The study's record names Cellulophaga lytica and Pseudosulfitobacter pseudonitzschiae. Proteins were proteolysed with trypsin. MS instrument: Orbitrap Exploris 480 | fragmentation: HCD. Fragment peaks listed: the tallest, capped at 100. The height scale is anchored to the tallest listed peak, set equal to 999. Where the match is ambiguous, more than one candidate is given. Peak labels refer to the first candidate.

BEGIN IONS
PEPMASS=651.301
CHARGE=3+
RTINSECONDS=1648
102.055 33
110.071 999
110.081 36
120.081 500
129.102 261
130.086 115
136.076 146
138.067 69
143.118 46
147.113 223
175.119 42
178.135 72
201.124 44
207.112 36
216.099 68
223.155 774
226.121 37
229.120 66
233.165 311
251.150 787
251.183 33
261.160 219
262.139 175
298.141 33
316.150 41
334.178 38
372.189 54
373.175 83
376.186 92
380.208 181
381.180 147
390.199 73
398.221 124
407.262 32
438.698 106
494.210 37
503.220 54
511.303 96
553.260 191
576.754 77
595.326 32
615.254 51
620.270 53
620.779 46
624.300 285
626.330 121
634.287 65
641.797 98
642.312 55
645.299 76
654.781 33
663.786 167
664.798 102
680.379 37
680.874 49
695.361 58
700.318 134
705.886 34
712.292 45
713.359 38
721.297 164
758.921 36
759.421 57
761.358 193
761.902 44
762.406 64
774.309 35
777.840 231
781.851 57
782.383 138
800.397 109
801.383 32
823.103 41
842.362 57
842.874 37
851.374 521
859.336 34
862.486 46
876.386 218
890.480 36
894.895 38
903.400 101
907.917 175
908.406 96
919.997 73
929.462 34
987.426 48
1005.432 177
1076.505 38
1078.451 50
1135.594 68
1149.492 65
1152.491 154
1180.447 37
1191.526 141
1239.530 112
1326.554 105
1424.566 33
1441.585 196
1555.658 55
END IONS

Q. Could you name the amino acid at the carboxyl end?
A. Lysine (K)

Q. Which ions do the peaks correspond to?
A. 102.055 (immonium E) | 110.071 (immonium H) | 120.081 (immonium F) | 129.102 (y1-18) | 130.086 (y1-17) | 136.076 (immonium Y) | 147.113 (y1) | 201.124 (internal LD-28) | 223.155 (a2) | 229.120 (internal LD) | 233.165 (internal LF-28) | 251.150 (b2) | 261.160 (internal LF) | 262.139 (y2) | 298.141 (internal LDS-18) | 316.150 (internal LDS) | 372.189 (y3-18) | 373.175 (y3-17) | 376.186 (internal FLD) | 380.208 (b3-18) | 381.180 (y6^2) | 390.199 (y3) | 398.221 (b3) | 438.698 (y7^2) | 494.210 (y8-18^2) | 503.220 (y8^2) | 511.303 (b4) | 553.260 (y4) | 576.754 (y9^2) | 620.270 (y10^2) | 624.300 (y5) | 626.330 (b5) | 645.299 (parent-18^3) | 654.781 (y11-18^2) | 663.786 (y11^2) | 664.798 (b11^2) | 695.361 (b6-18) | 700.318 (b12^2) | 712.292 (y12-18^2) | 713.359 (b6) | 721.297 (y12^2) | 761.358 (y6) | 777.840 (y13^2) | 781.851 (b13^2) | 782.383 (b7-18) | 800.397 (b7) | 842.362 (y14-18^2) | 851.374 (y14^2) | 876.386 (y7) | 903.400 (b15^2) | 907.917 (y15^2) | 929.462 (b8-18) | 987.426 (y8-18) | 1005.432 (y8) | 1076.505 (b9) | 1152.491 (y9) | 1191.526 (b10) | 1239.530 (y10) | 1326.554 (y11) | 1424.566 (y12-17) | 1441.585 (y12)

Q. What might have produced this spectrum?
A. HLFLDSSFEDHAYQDK
Est. probability: 99%
Not ruled out: none

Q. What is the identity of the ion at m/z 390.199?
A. Identity of m/z 390.199: y3 - the last 3 residues (QDK), charge 1+.